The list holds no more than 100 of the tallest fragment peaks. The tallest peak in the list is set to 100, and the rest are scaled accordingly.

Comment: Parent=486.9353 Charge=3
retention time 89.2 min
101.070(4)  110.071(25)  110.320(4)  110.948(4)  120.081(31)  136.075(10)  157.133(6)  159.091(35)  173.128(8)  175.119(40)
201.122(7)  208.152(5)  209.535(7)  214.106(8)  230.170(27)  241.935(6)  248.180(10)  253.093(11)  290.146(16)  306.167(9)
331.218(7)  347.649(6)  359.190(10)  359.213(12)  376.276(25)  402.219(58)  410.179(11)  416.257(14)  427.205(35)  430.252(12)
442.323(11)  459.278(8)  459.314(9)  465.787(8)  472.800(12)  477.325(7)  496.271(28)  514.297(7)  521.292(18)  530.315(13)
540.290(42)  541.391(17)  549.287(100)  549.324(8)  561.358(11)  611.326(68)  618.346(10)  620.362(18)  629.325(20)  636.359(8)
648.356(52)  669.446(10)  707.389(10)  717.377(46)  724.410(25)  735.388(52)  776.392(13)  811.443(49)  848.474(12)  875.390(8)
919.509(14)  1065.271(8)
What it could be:
1. [TMT6plex]-GDFVSLALHDR	almost certain, 99%
Molecular formula: C62[13C]4H104N17[15N]O19
Calculated monoisotopic mass: 1457.7830 Da
Error: +0.8 ppm
Intensity explained: 67%
From protein: Agrin (AGRN, A0ABI7YBZ4)
Observed mass: 1457.784 Da
Order not shown by the fragments: G1-D2
Ions assigned:
- 549.287: b3
- 611.326: y5
- 402.219: b2
- 735.388: b5
- 648.356: b4
- 811.443: y7
- 717.377: b5-H2O
- 540.290: y4
- 175.119: y1
- 427.205: y3
- 120.081: imm F
- 230.170: cleaved tag
- 724.410: y6
- 110.071: imm H
- 620.362: a4
- 521.292: a3
- 290.146: y2
- 919.509: b7
- 848.474: b6
- 410.179: y3-NH3
- 253.093: HD internal
- 707.389: y6-NH3
- 306.167: y5++
- 173.128: SL-CO internal
- 214.106: y3++
- 201.122: SL internal

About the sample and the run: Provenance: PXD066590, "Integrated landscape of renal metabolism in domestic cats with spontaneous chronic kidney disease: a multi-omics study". Source species: Felis catus. Conditions of this sample: material: kidney medulla. Protease: trypsin. MS instrument: Orbitrap Fusion Lumos.